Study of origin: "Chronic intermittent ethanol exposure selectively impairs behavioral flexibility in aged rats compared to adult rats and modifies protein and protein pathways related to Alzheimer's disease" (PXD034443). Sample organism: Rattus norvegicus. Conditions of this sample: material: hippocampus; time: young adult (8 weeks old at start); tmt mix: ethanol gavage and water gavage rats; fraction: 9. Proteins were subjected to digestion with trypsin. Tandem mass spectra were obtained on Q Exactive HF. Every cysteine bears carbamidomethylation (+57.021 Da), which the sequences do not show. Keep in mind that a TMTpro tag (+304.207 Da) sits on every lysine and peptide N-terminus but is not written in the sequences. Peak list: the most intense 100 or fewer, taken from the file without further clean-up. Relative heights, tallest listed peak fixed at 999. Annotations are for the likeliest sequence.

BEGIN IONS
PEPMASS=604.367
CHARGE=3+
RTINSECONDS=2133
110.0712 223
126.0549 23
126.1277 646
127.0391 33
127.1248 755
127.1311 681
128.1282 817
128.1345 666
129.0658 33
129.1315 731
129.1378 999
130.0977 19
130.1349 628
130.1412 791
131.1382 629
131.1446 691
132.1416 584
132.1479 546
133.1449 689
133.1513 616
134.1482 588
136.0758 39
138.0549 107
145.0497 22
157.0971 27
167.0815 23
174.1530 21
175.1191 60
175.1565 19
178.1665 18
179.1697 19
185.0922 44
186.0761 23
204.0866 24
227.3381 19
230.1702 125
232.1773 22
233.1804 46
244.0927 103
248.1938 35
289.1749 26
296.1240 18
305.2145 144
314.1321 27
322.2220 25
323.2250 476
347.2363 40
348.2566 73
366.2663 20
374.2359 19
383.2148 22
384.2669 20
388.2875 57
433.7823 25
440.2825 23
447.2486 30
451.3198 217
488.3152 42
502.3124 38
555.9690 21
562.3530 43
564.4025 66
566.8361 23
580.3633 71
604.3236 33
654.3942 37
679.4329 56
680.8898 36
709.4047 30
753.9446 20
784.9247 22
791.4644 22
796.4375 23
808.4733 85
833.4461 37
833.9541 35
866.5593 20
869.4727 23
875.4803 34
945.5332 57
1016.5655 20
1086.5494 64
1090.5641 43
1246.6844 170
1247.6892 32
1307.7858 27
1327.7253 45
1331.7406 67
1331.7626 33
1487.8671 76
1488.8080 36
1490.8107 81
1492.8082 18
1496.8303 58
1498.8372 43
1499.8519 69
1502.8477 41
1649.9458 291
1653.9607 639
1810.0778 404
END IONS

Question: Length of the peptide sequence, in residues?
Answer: 7 residues in total.

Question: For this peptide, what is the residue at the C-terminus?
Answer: Lysine (K)

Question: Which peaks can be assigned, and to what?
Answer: 451.3198 (y_1 +K); 580.3633 (y_2 +E); 679.4329 (y_3 +V); 808.4733 (y_4 +E); 945.5332 (y_5 +H); 866.5593 (b_2 +KE); 433.7823 (b_2^2+); 502.3124 (b_3^2+ +H); 566.8361 (b_4^2+ +E); 680.8898 (b_6^2+ +VE); 562.3530 (y_2-H2O); 110.0712 (imm H); 305.2145 (intact tag); 126.1277 (tag reporter); 127.1248 (tag reporter); 127.1311 (tag reporter); 128.1282 (tag reporter); 128.1345 (tag reporter); 129.1315 (tag reporter); 129.1378 (tag reporter); 130.1349 (tag reporter); 130.1412 (tag reporter); 131.1382 (tag reporter); 131.1446 (tag reporter); 132.1416 (tag reporter); 132.1479 (tag reporter); 133.1449 (tag reporter); 133.1513 (tag reporter); 134.1482 (tag reporter)

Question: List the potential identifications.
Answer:
1. KEHEVEK	0.98

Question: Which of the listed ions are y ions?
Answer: y1, y2, y3, y4 and y5.